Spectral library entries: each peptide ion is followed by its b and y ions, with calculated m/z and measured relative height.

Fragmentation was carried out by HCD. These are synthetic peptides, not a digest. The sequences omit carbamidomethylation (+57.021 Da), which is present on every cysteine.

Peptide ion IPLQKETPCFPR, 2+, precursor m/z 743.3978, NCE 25
175.119 2 y1
211.144 11 b2
272.172 6 y2
324.228 5 b3
419.240 2 y3
452.287 14 b4
517.758 2 y8^2
580.382 12 b5
581.787 10 y9^2
638.329 19 y10^2
676.324 21 y5
686.856 100 y11^2
709.424 7 b6
777.371 18 y6
810.472 9 b7
906.414 29 y7
1034.509 25 y8
1067.555 1 b9
1162.567 12 y9
1214.624 3 b10
1275.651 11 y10
1311.677 1 b11
1372.704 1 y11

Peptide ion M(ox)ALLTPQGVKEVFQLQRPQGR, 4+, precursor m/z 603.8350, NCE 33
175.119 10 y1
219.080 30 b2
332.164 27 b3
457.252 6 y4
491.781 2 y8^2
495.948 3 y12^3
528.299 2 b10^2
547.978 3 y14^3
565.315 10 y9^2
590.664 6 y15^3
614.849 13 y10^2
623.015 100 y16^3
642.355 6 b12^2
643.348 2 b6
656.697 33 y17^3
679.370 25 y11^2
694.392 6 y18^3
732.087 3 y19^3
743.418 32 y12^2
792.952 6 y13^2
821.463 43 y14^2
885.492 16 y15^2
934.018 46 y16^2
984.542 8 y17^2

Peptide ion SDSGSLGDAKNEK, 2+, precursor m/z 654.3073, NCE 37
147.113 47 y1
203.066 62 b2
276.155 17 y2
390.198 41 y3
553.278 17 y11^2
589.330 18 y5
704.357 17 y6
761.379 100 y7
874.463 16 y8
961.495 15 y9
1018.516 18 y10

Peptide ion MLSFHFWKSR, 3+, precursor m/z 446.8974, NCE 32
175.119 16 y1
245.132 9 b2
262.151 13 y2
288.666 1 y4^2
362.200 5 y5^2
390.246 25 y3
430.730 100 y6^2
504.264 20 y7^2
539.271 3 b8^2
547.780 69 y8^2
576.325 69 y4
604.322 42 y9^2
723.394 97 y5
860.453 29 y6
1007.521 5 y7
1094.553 2 y8

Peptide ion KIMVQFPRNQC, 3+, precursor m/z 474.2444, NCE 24
179.048 38 y1
242.186 4 b2
300.681 30 b5^2
307.107 1 y2
337.656 29 y5^2
373.227 11 b3
374.215 5 b6^2
411.190 6 y6^2
421.150 2 y3
472.295 30 b4
500.792 4 b8^2
557.813 20 b9^2
577.251 5 y4
600.354 88 b5
621.842 70 b10^2
674.304 100 y5
747.422 14 b6
821.372 14 y6

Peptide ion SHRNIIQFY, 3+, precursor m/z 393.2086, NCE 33
182.081 90 y1
225.098 11 b2
248.125 26 b4^2
304.667 90 b5^2
329.150 6 y2
361.209 39 b6^2
381.199 8 b3
425.238 18 b7^2
495.242 50 b4
608.326 100 b5
721.410 70 b6
849.469 26 b7

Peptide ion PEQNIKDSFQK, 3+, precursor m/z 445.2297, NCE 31
147.113 77 y1
227.103 51 b2
275.171 22 y2
355.161 48 b3
376.701 16 y6^2
413.209 23 b7^2
433.243 7 y7^2
456.725 24 b8^2
469.204 99 b4
490.264 11 y8^2
509.272 40 y4
530.259 12 b9^2
554.293 54 y9^2
582.288 58 b5
594.288 9 b10^2
618.815 91 y10^2
624.299 100 y5
752.394 45 y6
825.410 5 b7
865.478 7 y7
912.442 6 b8
979.521 13 y8
1059.510 4 b9

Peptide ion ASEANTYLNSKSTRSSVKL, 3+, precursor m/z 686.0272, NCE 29
132.102 11 y1
159.076 39 b2
260.197 27 y2
288.119 35 b3
359.156 12 b4
446.297 2 y4
473.199 4 b5
503.306 2 y9^2
546.822 7 y10^2
574.247 2 b6
603.844 21 y11^2
660.386 31 y12^2
741.917 50 y13^2
790.478 3 y7
792.441 54 y14^2
849.463 82 y15^2
877.510 20 y8
884.981 100 y16^2
898.942 3 b17^2
949.503 48 y17^2
993.019 22 y18^2
1005.605 7 y9
1092.637 9 y10
1206.680 12 y11
1319.764 6 y12

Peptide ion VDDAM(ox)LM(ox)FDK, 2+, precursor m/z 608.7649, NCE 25
147.113 16 y1
215.103 81 b2
262.140 18 y2
330.130 46 b3
335.167 1 y5^2
401.167 14 b4
408.685 6 y6^2
409.208 33 y3
444.204 8 y7^2
501.717 20 y8^2
548.202 12 b5
556.244 35 y4
559.231 16 y9^2
661.286 7 b6
669.328 52 y5
808.322 7 b7
816.363 48 y6
887.400 38 y7
955.390 3 b8
1002.427 100 y8
1070.417 6 b9
1117.454 83 y9

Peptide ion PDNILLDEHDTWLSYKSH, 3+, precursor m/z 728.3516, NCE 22
156.077 28 y1
213.087 36 b2
243.109 26 y2
311.153 2 y5^2
327.130 47 b3
367.695 1 y6^2
371.204 7 y3
440.214 46 b4
460.735 2 y7^2
511.259 3 y8^2
524.259 6 b9^2
534.267 12 y4
553.298 23 b5
568.772 2 y9^2
581.772 16 b10^2
621.299 38 y5
632.296 14 b11^2
637.302 10 y10^2
666.382 9 b6
701.823 31 y11^2
725.336 14 b12^2
734.383 22 y6
759.336 26 y12^2
781.409 14 b7
781.878 6 b13^2
815.878 52 y13^2
825.394 4 b14^2
872.420 100 y14^2
910.452 3 b8
920.462 12 y7
928.963 19 y15^2
970.973 4 b16^2
985.984 43 y16^2
1014.489 10 b17^2
1021.510 12 y8
1043.497 29 y17^2
1136.537 8 y9
1162.537 3 b10
1263.585 4 b11
1273.596 2 y10
1402.639 1 y11
1449.664 2 b12
1517.666 1 y12
1562.749 3 b13

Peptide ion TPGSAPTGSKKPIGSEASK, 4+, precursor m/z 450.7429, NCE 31
147.113 24 y1
199.108 26 b2
234.145 16 y2
256.129 9 b3
305.182 11 y3
394.711 21 y8^2
396.891 19 y12^3
414.198 31 b5
434.225 10 y4
456.249 12 b15^3
458.759 9 y9^2
462.924 100 y14^3
486.603 22 y15^3
534.621 43 y17^3
566.322 8 y11^2
566.972 48 y18^3
578.278 64 y6
594.833 51 y12^2
645.357 45 y13^2
691.362 9 y7
693.883 89 y14^2
729.402 20 y15^2
788.415 58 y8
801.428 14 y17^2
916.510 9 y9

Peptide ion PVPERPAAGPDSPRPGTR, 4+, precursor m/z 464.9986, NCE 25
175.119 1 y1
197.128 6 b2
347.181 1 y10^3
385.717 4 y7^2
426.890 1 y13^3
430.241 1 y4
443.230 1 y8^2
478.924 1 y14^3
520.268 1 y10^2
521.938 1 y15^3
544.280 1 b11^2
554.289 100 y16^3
555.786 1 y11^2
587.311 4 y17^3
639.831 1 y13^2
830.929 1 y16^2